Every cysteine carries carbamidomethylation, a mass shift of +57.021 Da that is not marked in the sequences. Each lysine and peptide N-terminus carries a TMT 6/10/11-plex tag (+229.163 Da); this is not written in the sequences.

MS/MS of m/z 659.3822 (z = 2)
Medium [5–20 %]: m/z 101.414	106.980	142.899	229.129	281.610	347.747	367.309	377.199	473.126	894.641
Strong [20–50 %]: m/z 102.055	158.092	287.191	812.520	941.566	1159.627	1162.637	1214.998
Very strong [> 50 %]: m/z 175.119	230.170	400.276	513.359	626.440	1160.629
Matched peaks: 175.119 y1, 377.199 y3, 287.191 b1, 400.276 b2, 513.359 b3, 626.440 b4, 812.520 b5, 941.566 b6, 158.092 y1-17, 229.129 y2-17, 102.055 immonium E, 230.170 whole tag
Candidate: GLIIWEMAR - 99%
Modified residues: only the fixed ones
Matched intensity: 69%
Backbone bonds with an ion: 7 of 8
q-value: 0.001
Observed mass: 1316.750 Da
Specificity: one end was not made by the enzyme

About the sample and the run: Source species: Homo sapiens. The digestion used trypsin.